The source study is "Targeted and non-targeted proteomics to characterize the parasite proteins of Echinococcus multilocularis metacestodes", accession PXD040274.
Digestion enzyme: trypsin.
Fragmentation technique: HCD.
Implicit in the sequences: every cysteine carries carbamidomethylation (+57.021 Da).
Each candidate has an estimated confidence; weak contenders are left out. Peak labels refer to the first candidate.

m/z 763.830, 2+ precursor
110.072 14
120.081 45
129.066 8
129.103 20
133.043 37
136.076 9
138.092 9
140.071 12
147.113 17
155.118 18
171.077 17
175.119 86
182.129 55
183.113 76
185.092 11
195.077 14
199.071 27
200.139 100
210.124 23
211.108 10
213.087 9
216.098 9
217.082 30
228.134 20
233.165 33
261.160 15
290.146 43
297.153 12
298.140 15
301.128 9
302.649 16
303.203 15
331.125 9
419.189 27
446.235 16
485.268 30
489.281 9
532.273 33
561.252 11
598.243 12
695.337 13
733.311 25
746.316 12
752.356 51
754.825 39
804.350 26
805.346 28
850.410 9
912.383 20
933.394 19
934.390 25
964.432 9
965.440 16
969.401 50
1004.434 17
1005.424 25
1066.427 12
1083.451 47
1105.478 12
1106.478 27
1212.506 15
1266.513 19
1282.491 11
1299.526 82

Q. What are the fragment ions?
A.
133.043  Imm-C(cam)
136.076  Imm-Y
175.119  y1
199.071  int(SE-H2O)
200.139  a2
210.124  b2-H2O
211.108  b2-NH3
217.082  int(SE)
228.134  b2
290.146  y2
297.153  b3-H2O
298.140  b3-NH3
331.125  int(SEN)
419.189  y3
532.273  y4
598.243  b6-NH3
695.337  y5
752.356  y6
754.825  precursor-H2O 2+
912.383  y7
969.401  y8
1066.427  y9-NH3
1083.451  y9
1212.506  y10
1282.491  y11-NH3
1299.526  y11

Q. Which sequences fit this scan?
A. QVSENGCGYLEDR
Estimated probability: 0.99
Alternatives: none

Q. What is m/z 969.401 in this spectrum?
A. m/z 969.401: y8, the last 8 residues (GCGYLEDR), charge 1+.

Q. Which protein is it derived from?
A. Glutamine synthetase (EmuJ_000959900, A0A068YI65), residues 331 to 343.